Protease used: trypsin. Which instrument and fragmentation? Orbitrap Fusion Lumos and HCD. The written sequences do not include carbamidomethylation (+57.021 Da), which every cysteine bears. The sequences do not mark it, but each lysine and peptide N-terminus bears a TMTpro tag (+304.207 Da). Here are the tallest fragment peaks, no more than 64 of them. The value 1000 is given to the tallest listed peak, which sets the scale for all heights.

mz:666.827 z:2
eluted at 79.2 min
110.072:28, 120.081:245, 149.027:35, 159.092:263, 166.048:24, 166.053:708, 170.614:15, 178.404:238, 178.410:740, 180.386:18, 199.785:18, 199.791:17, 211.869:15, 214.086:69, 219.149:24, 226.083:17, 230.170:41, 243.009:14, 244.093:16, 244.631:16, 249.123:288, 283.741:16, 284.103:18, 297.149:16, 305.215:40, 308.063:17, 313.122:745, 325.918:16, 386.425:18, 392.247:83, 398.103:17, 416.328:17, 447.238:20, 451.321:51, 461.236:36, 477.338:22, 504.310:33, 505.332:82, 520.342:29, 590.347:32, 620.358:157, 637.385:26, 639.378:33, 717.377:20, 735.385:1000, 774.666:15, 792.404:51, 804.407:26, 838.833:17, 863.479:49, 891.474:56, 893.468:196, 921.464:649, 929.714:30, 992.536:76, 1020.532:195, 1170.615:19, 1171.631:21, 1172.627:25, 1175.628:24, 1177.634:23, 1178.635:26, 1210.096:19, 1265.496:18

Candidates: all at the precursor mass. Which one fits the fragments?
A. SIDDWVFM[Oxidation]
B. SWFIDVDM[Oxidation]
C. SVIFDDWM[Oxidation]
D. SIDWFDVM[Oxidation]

Answer: A
Totals of matched b and y ions: 8 for A, 2 for B, 2 for C and 4 for D.

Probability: 0.99
Interpreted peaks: 120.08 Imm-F, 159.09 Imm-W, 166.05 y1, 249.12 y2-CH4SO, 305.22 cleaved tag, 313.12 y2, 392.25 b1, 477.34 a2, 505.33 b2, 620.36 b3, 717.38 b4-H2O, 735.39 b4, 893.47 a5, 921.46 b5, 992.54 a6, 1020.53 b6